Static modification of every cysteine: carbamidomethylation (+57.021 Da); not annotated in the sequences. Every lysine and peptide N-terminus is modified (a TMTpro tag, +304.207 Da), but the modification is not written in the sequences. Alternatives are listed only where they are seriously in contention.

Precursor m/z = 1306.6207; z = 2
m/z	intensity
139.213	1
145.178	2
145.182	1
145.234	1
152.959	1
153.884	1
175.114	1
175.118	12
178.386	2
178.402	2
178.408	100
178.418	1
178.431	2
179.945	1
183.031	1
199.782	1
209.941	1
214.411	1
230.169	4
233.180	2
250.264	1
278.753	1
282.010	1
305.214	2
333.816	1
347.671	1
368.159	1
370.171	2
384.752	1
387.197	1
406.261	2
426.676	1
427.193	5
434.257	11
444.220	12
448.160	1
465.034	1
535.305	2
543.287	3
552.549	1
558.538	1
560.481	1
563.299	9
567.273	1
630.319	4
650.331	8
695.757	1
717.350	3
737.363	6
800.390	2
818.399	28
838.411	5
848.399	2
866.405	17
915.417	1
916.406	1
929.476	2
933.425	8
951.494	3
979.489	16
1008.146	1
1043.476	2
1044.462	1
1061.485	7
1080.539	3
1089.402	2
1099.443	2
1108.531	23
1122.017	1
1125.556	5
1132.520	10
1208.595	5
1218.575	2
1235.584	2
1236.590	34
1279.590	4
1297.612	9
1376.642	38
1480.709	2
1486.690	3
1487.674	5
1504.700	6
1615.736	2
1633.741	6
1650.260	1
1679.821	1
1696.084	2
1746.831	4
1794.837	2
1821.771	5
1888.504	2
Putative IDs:
- EESSELEQPFAQDTSSVGPDR, firm, 99%
Calculated mass: 2611.2210 Da
Share of listed intensity explained: 66%
Backbone bonds with an ion: 19 of 20
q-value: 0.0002
Assignments:
  175.118 y1
  387.197 y3
  444.220 y4
  543.287 y5
  630.319 y6
  717.350 y7
  818.399 y8
  933.425 y9
  1061.485 y10
  1132.520 y11
  1279.590 y12
  1376.642 y13
  1504.700 y14
  1633.741 y15
  1746.831 y16
  434.257 b1
  563.299 b2
  650.331 b3
  737.363 b4
  866.405 b5
  979.489 b6
  1108.531 b7
  1236.590 b8
  1480.709 b10
  1794.837 b13
  370.171 y3-NH3
  427.193 y4-NH3
  800.390 y8-H2O
  915.417 y9-H2O
  916.406 y9-NH3
  1043.476 y10-H2O
  1044.462 y10-NH3
  1486.690 y14-H2O
  1487.674 y14-NH3
  1615.736 y15-H2O
  848.399 b5-H2O
  1218.575 b8-H2O
  406.261 a1
  535.305 a2
  838.411 a5
  951.494 a6
  1080.539 a7
  1208.595 a8
  1297.612 parent-H2O++
  305.214 tag ion

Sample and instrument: Species: Homo sapiens. Protein digestion was performed with trypsin. These are HCD spectra acquired on Orbitrap Fusion Lumos.